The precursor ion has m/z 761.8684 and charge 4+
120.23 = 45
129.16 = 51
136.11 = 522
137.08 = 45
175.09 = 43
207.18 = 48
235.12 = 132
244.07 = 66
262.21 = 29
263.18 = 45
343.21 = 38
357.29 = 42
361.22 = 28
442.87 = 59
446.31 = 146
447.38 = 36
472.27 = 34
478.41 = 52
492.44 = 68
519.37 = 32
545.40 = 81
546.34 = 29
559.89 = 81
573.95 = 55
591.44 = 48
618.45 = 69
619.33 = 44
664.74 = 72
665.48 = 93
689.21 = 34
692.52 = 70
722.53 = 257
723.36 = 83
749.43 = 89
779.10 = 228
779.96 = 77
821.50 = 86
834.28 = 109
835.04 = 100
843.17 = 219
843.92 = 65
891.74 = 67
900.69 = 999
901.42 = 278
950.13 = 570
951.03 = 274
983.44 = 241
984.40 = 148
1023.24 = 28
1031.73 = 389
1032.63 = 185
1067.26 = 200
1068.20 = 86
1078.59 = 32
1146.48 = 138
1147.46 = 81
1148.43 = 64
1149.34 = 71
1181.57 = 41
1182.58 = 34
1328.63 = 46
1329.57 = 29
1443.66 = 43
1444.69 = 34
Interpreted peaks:
136.11	imm. Y
175.09	y1
244.07	b2-H2O
262.21	b2
446.31	y4
447.38	y4 13C
492.44	b8++
519.37	b4
545.40	y5
546.34	y5 13C
573.95	b9++
591.44	y10++
618.45	b5
692.52	y6
722.53	y12++
749.43	b6
779.10	y13++
821.50	y7
834.28	b20+++ or y14-H2O++
843.17	y14++
900.69	y15++
950.13	y16++
983.44	b8
984.40	b8 13C
1031.73	y17++
1067.26	y18++
1078.59	y9
1146.48	b9
1147.46	b9 13C
1181.57	y10
1182.58	y10 13C
1443.66	y12
1444.69	y12 13C
Candidates, best first:
1. FNKEVMYAYVDQLDFCEKEFVSALR, very high
PTMs: none; Chemical formula: C139H206N32O41S2; Monoisotopic mass: 3043.4460 Da; Intensity explained: 69%; Bond coverage: 18 of 24; From protein: Brefeldin A-inhibited guanine nucleotide-exchange protein 2 (Arfgef2, A2A5R2)

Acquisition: Sample from Mus musculus. Conditions of this sample: strain: Swiss; material: brain synaptic membrane fraction; time: postnatal day 15. The protein sample was treated with trypsin for digestion. Instrument = Orbitrap Fusion; fragmentation = HCD. Low-resolution MS/MS; allow 0.5 m/z on fragment masses.